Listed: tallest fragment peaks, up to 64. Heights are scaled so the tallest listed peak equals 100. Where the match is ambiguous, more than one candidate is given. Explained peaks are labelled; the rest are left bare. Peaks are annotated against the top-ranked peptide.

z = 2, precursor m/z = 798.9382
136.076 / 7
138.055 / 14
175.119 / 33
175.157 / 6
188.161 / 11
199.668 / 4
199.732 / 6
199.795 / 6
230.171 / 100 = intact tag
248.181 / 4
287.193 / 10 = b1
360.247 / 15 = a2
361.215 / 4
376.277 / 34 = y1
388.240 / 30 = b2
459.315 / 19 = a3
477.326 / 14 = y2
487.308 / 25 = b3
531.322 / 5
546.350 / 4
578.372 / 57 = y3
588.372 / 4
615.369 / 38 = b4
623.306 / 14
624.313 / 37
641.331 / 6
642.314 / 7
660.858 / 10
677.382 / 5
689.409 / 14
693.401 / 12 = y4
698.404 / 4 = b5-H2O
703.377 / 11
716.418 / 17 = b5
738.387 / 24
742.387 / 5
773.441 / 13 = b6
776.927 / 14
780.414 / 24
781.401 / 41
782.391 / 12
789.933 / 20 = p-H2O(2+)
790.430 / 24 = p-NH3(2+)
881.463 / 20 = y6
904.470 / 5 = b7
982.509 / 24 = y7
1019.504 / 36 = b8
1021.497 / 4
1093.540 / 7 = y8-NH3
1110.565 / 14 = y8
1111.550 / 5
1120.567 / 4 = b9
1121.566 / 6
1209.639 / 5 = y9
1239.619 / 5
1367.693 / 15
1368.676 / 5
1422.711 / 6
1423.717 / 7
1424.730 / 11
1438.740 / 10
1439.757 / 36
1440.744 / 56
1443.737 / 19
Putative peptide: [+229.1629]-GTVQTGMDTTK[+229.1629]
Certainty: 99%
Could also be: -
Elemental formula: C61[13C]8H119N15[15N]2O23S
Precursor error: +1.5 ppm
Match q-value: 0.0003
From protein: Perilipin-4 (PLIN4, Q96Q06)
Observed mass: 1595.862 Da

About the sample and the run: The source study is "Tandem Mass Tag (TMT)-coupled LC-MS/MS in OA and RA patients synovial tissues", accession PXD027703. Taxonomy: Homo sapiens. Sample conditions: run type: fraction series; material: synovial tissue; mixed groups: rheumatoid arthritis pools and osteoarthritis pools; extract: high pH reversed-phase peptide fraction. enzyme=trypsin. Fragmentation by HCD; spectra measured on Q Exactive.